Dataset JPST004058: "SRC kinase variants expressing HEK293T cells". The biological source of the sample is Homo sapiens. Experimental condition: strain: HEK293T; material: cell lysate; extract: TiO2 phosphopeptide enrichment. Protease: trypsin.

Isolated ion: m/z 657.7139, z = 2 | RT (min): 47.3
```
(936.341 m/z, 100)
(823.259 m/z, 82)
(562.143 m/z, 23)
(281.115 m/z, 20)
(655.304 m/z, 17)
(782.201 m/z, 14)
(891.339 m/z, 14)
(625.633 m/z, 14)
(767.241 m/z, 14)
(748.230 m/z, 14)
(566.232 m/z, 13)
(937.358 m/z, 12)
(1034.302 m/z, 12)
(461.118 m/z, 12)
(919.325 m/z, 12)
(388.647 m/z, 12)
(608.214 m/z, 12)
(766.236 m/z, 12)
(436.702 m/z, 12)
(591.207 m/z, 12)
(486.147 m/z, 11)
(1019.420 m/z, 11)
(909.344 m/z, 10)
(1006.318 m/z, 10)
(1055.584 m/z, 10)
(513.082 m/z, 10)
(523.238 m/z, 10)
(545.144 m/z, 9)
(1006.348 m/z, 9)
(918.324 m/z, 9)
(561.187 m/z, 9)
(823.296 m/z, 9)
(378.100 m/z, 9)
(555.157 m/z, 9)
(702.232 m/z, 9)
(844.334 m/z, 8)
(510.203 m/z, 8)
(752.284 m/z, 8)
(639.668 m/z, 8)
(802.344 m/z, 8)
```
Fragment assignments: y2 = 281.115; b4 = 513.082; b5-H3PO4 = 562.143; y6 = 655.304; b7-H3PO4 = 766.236; y7 = 802.344; b8-H3PO4 = 823.259; b9-H3PO4 = 936.341; a9 = 1006.318; b9 = 1034.302
Proposed sequence: S(ph)DDDM(ox)GFGLFD
Certainty: near certain
Calculated monoisotopic mass: 1313.4159 Da; Bond coverage: 3 of 10; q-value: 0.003; Precursor neutral mass: 1313.413 Da; Order not shown by the fragments: S1-D4, G6-L9, F10-D11